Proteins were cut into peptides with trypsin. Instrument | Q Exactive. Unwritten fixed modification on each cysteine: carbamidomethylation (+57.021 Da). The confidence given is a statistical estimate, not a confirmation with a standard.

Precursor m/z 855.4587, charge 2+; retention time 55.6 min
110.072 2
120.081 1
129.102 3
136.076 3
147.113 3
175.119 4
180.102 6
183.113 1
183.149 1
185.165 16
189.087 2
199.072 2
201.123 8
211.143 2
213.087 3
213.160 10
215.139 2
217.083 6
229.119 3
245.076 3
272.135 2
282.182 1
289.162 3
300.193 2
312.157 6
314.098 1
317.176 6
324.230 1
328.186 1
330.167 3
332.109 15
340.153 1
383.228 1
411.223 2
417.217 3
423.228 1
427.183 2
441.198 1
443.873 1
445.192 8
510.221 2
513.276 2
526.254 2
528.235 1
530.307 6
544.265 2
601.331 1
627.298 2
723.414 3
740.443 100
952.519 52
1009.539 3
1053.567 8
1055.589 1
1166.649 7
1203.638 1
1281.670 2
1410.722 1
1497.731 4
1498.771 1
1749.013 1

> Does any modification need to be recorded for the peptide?
The answer is no.

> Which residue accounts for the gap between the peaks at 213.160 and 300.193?
Here the gap is 87.033, a match for serine (S) with its residue mass of 87.032.

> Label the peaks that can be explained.
175.119 y1 | 289.162 y2 | 417.217 y3 | 530.307 y4 | 740.443 y6 | 952.519 y8 | 1053.567 y9 | 1166.649 y10 | 1281.670 y11 | 1410.722 y12 | 1497.731 y13 | 213.160 b2 | 300.193 b3 | 544.265 b5 | 272.135 y2-17 | 513.276 y4-17 | 723.414 y6-17 | 282.182 b3-18 | 411.223 b4-18 | 526.254 b5-18 | 185.165 a2 | 183.113 LS-18 internal | 183.149 PI-28 internal | 189.087 SE-28 internal | 199.072 SE-18 internal | 201.123 LS internal | 211.143 PI internal | 213.087 PD internal | 215.139 LT internal | 217.083 SE internal | 229.119 DL internal | 245.076 ED internal | 312.157 LSE-18 internal | 314.098 SED-18 internal | 324.230 PIL internal | 330.167 LSE internal | 332.109 SED internal | 445.192 LSED internal

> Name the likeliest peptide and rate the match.
VLSEDLTPDPILQNR [confident, 99%]

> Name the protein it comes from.
YibE/F family protein (FUT82_02795, A0AAE6ITK1, Treponema phagedenis), residues 49 to 63; the same sequence is also encoded elsewhere (other genes: 1).

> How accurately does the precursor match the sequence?
The calculated m/z equals 855.4571; accordingly, the error equals +1.9 ppm.

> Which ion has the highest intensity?
That peak, m/z 740.443, is y6: the last 6 residues (PILQNR), charge 1+.

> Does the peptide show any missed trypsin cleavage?
There are none.